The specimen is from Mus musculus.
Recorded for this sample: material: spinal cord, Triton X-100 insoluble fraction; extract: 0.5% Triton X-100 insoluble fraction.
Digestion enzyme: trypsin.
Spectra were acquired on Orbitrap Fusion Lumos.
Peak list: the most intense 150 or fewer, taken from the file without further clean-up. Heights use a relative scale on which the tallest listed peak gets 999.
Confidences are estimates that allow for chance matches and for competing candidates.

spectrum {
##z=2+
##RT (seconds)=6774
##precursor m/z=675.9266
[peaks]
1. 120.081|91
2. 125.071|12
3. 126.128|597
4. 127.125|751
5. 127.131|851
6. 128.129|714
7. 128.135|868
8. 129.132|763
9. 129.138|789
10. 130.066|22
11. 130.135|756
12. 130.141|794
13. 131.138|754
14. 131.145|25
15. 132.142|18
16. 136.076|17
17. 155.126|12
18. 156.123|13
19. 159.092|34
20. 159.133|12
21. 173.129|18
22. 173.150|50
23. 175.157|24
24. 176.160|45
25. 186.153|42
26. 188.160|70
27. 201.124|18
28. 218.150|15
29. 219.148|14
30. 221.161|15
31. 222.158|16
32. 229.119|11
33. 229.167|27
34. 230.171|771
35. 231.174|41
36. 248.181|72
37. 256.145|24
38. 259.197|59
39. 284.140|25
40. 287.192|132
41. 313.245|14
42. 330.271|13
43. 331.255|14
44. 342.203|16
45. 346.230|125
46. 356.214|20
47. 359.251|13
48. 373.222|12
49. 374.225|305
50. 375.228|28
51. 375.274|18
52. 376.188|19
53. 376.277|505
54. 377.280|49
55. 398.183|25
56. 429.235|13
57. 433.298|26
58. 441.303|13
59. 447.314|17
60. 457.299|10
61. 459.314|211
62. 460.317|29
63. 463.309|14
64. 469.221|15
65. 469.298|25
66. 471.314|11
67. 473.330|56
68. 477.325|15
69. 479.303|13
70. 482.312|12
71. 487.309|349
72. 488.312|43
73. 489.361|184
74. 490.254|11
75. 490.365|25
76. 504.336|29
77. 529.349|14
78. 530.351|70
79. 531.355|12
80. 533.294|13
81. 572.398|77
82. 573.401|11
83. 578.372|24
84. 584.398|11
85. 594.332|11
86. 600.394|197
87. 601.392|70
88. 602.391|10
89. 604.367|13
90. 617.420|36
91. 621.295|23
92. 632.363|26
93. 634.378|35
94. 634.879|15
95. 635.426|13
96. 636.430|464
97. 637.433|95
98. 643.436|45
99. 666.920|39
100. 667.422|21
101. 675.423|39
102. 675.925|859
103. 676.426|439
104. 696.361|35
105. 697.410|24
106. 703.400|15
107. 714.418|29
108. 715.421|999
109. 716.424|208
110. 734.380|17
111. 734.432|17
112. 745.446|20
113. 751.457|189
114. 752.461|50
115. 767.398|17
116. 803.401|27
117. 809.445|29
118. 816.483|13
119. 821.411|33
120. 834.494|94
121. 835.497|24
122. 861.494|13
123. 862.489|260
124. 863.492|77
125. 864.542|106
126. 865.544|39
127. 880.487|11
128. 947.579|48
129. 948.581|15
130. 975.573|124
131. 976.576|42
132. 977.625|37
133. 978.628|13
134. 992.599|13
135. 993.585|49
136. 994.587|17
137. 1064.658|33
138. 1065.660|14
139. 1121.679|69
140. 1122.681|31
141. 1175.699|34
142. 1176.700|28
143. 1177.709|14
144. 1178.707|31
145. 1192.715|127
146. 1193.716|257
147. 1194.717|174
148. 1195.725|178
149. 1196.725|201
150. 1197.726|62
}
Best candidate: [TMT6plex]-GSLLDFLK[TMT6plex]
Confidence in the match: near certain
Modifications: a TMT 6/10/11-plex tag on the N-terminus and a TMT 6/10/11-plex tag on K8 | Elemental formula: C58[13C]8H109N11[15N]2O16 | Theoretical neutral mass: 1349.8324 Da | Precursor error: +4.6 ppm | Intensity explained: 84% | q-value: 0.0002 | Measured neutral mass: 1349.839 Da | Residues whose order the peaks leave open: none
Identified fragments:
imm F 120.081
reporter 126.128
reporter 127.125
reporter 127.131
reporter 128.129
reporter 128.135
reporter 129.132
reporter 129.138
reporter 130.135
reporter 130.141
reporter 131.138
reporter 131.145
reporter isotope 132.142
internal SL-CO 173.129
internal SL 201.124
internal LD 229.119
whole tag 230.171
whole tag isotope 231.174
a1 259.197
b1 287.192
internal LLD 342.203
a2 346.230
b2-H2O 356.214
y1-NH3 359.251
b2 374.225
b2 isotope 375.228
internal LDF 376.188
y1 376.277
y1 isotope 377.280
internal SLLD 429.235
a3 459.314
a3 isotope 460.317
b3-H2O 469.298
b3 487.309
b3 isotope 488.312
y2 489.361
y2 isotope 490.365
a4 572.398
a4 isotope 573.401
b4 600.394
b4 isotope 601.392
b4 2nd isotope 602.391
y3 636.430
y3 isotope 637.433
prec-H2O++ 666.920
prec-H2O++ isotope 667.422
prec++ 675.925
prec++ isotope 676.426
b5-H2O 697.410
b5 715.421
b5 isotope 716.424
y4-NH3 734.432
y4 751.457
y4 isotope 752.461
a6 834.494
a6 isotope 835.497
b6 862.489
b6 isotope 863.492
y5 864.542
y5 isotope 865.544
a7 947.579
a7 isotope 948.581
b7 975.573
b7 isotope 976.576
y6 977.625
y6 isotope 978.628
y7 1064.658
y7 isotope 1065.660